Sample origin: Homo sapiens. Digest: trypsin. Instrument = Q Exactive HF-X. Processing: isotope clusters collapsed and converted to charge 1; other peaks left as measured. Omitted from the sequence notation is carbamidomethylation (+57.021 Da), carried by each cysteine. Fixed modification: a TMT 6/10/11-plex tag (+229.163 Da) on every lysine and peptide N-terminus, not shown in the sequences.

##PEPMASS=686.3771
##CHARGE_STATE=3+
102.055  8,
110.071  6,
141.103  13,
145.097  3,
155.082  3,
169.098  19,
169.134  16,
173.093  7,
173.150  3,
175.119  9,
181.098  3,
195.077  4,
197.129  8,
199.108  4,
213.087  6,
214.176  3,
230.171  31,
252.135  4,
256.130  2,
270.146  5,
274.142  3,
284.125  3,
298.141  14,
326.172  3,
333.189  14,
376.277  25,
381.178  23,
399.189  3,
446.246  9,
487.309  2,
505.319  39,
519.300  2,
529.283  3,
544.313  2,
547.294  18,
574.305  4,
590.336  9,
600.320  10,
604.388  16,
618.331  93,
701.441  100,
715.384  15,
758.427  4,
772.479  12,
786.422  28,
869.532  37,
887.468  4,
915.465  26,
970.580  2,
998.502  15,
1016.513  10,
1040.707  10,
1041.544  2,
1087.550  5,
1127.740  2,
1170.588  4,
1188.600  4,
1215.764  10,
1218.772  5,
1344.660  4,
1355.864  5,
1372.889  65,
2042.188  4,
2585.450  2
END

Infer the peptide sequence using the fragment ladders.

Since the precursor at m/z 686.3771 has charge 3+, its neutral mass is 2056.109 Da.

y series, C-terminal residue first, counted from water plus a proton (19.018):
y1 376.277: +357.259 = K(+229.16)
y2 505.319: +129.042 = E
y3 604.388: +99.069 = V
y4 701.441: +97.053 = P
y5 772.479: +71.038 = A
y6 869.532: +97.053 = P
y7 970.580: +101.048 = T
How far from the last y ion to MH+? 1086.54 = a gap, not read here

Beginning at a proton (1.007), read the b ions from the N-terminus:
b2 446.246: +445.239 = a gap that fits D + T, or E + S, after taking off the terminal +229.16 (order open)
b3 547.294: +101.048 = T
b4 618.331: +71.037 = A
b5 715.384: +97.053 = P
b6 786.422: +71.038 = A
b7 915.465: +129.043 = E
b8 1016.513: +101.048 = T
b9 1087.550: +71.037 = A
b10 1188.600: +101.050 = T

Together the steps give [gap 445.239]TAPAETATPAPVEK, with each open stretch written as its mass.

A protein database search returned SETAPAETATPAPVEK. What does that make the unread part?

445.239 = [TMT6plex]-SE (calculated 445.238)
Its calculated mass is 2056.109 Da, and the precursor gives 2056.109.

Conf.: very strong
Fragment matches:
E immonium: 102.055
AP-CO internal: 141.103
TA-CO internal: 145.097
TA-H2O internal: 155.082
AP internal: 169.098
PV-CO internal: 169.134
TA internal: 173.093
TP-H2O internal: 181.098
PV internal: 197.129
TP internal: 199.108
intact tag: 230.171
TAP-H2O internal: 252.135
TAT-H2O internal: 256.130
TAP internal: 270.146
TAT internal: 274.142
PAE internal: 298.141
PVE internal: 326.172
y1: 376.277
ETAP internal: 399.189
b2: 446.246
y2-H2O: 487.309
y2: 505.319
a3: 519.300
b3-H2O: 529.283
b3: 547.294
a4: 590.336
b4-H2O: 600.320
y3: 604.388
b4: 618.331
y4: 701.441
b5: 715.384
a6: 758.427
y5: 772.479
b6: 786.422
y6: 869.532
a7: 887.468
b7: 915.465
y7: 970.580
b8-H2O: 998.502
b8: 1016.513
b9: 1087.550
b10-H2O: 1170.588
b10: 1188.600